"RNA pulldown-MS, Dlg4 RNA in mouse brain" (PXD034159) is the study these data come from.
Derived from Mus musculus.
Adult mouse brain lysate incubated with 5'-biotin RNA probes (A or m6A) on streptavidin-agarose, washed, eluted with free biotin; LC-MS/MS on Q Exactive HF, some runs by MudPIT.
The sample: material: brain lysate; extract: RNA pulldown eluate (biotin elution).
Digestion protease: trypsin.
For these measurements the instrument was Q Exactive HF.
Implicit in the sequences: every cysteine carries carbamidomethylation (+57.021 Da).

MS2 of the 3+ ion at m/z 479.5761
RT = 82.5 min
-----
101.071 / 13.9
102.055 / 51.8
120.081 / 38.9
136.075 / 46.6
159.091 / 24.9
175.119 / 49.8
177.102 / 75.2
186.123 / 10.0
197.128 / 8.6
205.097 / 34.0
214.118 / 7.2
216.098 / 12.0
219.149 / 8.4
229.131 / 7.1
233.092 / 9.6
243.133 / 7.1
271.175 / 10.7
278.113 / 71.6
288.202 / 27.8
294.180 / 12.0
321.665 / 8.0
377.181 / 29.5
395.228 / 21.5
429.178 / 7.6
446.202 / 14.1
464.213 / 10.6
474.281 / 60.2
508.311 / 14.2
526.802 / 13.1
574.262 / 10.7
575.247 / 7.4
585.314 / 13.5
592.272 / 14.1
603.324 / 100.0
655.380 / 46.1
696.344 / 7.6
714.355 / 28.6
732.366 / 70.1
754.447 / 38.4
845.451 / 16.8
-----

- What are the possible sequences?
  {"YNVSQLEEWLR": "99%"}

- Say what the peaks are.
  175.119 y1, 288.202 y2, 474.281 y3, 603.324 y4, 732.366 y5, 845.451 y6, 278.113 b2, 377.181 b3, 464.213 b4, 592.272 b5, 271.175 y2-NH3, 229.131 y3-NH3++, 585.314 y4-H2O, 714.355 y5-H2O, 446.202 b4-H2O, 574.262 b5-H2O, 575.247 b5-NH3, 186.123 NV-CO internal, 214.118 NV internal, 216.098 SQ internal, 243.133 LE internal, 101.071 Q immonium, 102.055 E immonium, 136.075 Y immonium, 159.091 W immonium
Probable co-eluting peptide: GFVFITFK [z=2] - 205.097 b2, 294.180 y2, 395.228 y3, 508.311 y4, 655.380 y5, 754.447 y6